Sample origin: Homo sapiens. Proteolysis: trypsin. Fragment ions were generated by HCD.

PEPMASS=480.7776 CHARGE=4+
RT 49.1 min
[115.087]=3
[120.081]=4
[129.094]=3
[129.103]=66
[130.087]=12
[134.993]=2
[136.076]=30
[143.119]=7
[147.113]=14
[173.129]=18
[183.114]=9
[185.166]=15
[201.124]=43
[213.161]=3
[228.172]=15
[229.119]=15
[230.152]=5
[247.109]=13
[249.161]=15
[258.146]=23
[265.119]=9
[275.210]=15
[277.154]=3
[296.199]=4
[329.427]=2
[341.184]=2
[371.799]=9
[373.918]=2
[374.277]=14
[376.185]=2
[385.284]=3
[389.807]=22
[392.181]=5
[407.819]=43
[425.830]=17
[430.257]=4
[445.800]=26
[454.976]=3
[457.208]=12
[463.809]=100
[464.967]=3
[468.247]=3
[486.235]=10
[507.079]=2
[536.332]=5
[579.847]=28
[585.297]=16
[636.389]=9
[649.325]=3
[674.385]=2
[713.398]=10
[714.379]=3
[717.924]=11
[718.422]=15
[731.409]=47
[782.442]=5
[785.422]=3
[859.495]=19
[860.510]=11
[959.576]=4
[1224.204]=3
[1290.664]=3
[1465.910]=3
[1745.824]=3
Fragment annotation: 129.103: y1-H2O; 731.409: y7; 136.076: imm. Y; 579.847: y11 2+; 258.146: b3; 859.495: y8; 718.422: y13 2+ 13C; 275.210: y2; 147.113: y1; 374.277: y3; 130.087: y1-NH3; 717.924: y13 2+; 713.398: y7-H2O; 636.389: y12 2+; 392.181: int. VEY; 230.152: a3; 536.332: y10 2+; 782.442: y14 2+; 430.257: y8 2+; 649.325: b6; 714.379: y7-NH3; 468.247: b5-H2O; 674.385: y6
Ranking:
  SGIVEYLSLVKGGQDVKK | 0.95
Modified residues: none; Elemental formula: C86H146N22O27; Calculated mass: 1919.0728 Da; Precursor mass error: +4.4 ppm; Explained intensity: 42%; Observed mass: 1919.081 Da